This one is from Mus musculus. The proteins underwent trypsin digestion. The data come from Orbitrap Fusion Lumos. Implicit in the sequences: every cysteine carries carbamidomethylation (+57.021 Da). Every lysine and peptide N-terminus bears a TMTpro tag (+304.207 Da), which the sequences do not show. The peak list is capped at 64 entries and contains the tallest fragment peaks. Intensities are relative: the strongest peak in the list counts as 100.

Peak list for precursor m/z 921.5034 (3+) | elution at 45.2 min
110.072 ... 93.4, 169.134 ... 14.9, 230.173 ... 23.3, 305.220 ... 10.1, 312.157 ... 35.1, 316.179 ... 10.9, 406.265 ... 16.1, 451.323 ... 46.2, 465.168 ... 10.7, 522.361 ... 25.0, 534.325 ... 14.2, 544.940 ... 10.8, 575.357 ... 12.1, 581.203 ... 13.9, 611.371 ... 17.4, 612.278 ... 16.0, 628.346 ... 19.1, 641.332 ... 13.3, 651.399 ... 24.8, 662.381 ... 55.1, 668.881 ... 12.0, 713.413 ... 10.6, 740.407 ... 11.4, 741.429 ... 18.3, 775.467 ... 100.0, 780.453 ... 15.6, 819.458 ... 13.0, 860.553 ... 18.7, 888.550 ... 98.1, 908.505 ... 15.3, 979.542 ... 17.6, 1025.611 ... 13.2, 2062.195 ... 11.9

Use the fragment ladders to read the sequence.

From precursor m/z 921.5034 and charge 3+, the neutral mass comes to 2761.488 Da.

y series, read from the C-terminus, starting from water plus a proton (19.018):
y1 451.323: +432.305 = K(+304.21)
y2 522.361: +71.038 = A
y3 651.399: +129.038 = E
y4 780.453: +129.054 = E
y5 908.505: +128.052 = Q
y6 979.542: +71.037 = A
Whole peptide (MH+) minus the last y ion: 1782.95 = a gap that this step does not resolve

b series (read from the N-terminus; start 1.007, a proton):
b1 406.265: +405.258 = T with the terminal +304.21
b2 534.325: +128.060 = Q
b3 662.381: +128.056 = Q
b4 775.467: +113.086 = L/I
b5 888.550: +113.083 = L/I
b6 1025.611: +137.061 = H

The complement of y 979.542 lies 758.35 from b 1025.611: a gap that this step does not resolve

Sequence with mass gaps: TQQLLH{758.35}AQEEAK. L stands for leucine or isoleucine, which have the same mass.

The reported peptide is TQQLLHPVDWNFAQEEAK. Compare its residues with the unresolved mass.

- PVDWNF: calculated 758.339, observed 758.35
The peptide's calculated mass is 2761.468 Da.

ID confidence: 99%
Ions assigned: 451.323 is y1 +K, 522.361 is y2 +A, 651.399 is y3 +E, 780.453 is y4 +E, 908.505 is y5 +Q, 979.542 is y6 +A, 406.265 is b1 +T, 534.325 is b2 +Q, 662.381 is b3 +Q, 775.467 is b4 +L, 888.550 is b5 +L, 1025.611 is b6 +H, 611.371 is b8++ +PV, 668.881 is b9++ +D, 860.553 is a5, 312.157 is int PVD, 612.278 is int PVDWN, 110.072 is immonium H